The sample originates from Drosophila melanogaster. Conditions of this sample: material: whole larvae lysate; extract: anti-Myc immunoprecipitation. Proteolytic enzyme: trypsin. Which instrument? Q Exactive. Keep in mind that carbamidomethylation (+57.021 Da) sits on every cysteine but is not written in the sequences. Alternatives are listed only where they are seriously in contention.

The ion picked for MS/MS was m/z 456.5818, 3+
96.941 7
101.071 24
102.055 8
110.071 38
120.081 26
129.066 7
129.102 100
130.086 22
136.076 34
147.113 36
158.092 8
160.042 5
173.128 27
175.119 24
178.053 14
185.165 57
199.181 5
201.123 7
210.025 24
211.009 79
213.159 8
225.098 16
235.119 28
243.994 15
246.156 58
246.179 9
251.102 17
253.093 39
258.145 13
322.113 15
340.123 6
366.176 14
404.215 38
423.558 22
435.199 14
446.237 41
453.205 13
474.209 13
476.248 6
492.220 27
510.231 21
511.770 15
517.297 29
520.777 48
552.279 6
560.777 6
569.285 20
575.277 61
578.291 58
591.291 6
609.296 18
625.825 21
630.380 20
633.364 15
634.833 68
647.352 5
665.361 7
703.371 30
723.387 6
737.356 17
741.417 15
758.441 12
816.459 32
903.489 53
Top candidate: VLDHSLKEAEAR (high)
PTMs: none
Chemical formula: C58H98N18O20
Theoretical neutral mass: 1366.7205 Da
Precursor error: +2.3 ppm
Bonds covered: 10 of 11
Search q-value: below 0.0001
Precursor neutral mass: 1366.724 Da
Peaks accounted for: 634.833 -> y11++; 575.277 -> y5+; 578.291 -> y10++; 246.156 -> y2+; 185.165 -> a2+; 903.489 -> y8+; 520.777 -> y9++; 446.237 -> y4+; 253.093 -> DH internal; 110.071 -> immonium H; 816.459 -> y7+; 703.371 -> y6+; 173.128 -> SL-CO internal; 175.119 -> y1+; 423.558 -> y11+++; 625.825 -> y11-H2O++; 569.285 -> y10-H2O++; 225.098 -> HS internal; 511.770 -> y9-H2O++; 322.113 -> DHS-H2O internal; 366.176 -> LDH internal; 453.205 -> LDHS internal; 258.145 -> KE internal; 158.092 -> y1-NH3+; 102.055 -> immonium E; 213.159 -> b2+; 201.123 -> SL internal; 665.361 -> b6+; 340.123 -> DHS internal; 552.279 -> b5+; 647.352 -> b6-H2O+